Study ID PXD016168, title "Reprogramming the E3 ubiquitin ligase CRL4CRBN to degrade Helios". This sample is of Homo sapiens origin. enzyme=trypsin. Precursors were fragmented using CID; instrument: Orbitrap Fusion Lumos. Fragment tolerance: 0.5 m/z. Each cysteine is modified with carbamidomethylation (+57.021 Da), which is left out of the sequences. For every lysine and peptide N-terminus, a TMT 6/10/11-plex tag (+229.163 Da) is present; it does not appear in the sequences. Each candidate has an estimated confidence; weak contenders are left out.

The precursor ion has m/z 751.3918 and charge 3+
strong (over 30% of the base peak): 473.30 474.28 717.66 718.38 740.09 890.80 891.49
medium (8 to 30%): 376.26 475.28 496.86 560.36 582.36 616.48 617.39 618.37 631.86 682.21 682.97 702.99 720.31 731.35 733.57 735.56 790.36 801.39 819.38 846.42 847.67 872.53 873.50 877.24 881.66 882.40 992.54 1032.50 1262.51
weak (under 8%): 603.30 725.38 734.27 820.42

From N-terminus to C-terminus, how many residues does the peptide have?
The peptide has 17 residues.

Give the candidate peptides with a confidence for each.
EMLWGSSTQLASDGSPK
Match probability: 0.99

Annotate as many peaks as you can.
376.26 [y1+], 473.30 [y2+], 560.36 [y3+], 603.30 [b3+], 616.48 [b9-H2O++], 617.39 [y4+], 682.21 [b10++], 717.66 [b11++], 801.39 [y6-H2O+], 819.38 [y6+], 820.42 [y6+ iso1], 846.42 [b5+], 872.53 [y7-H2O+], 882.40 [y15++], 890.80 [b15++], 992.54 [a7+]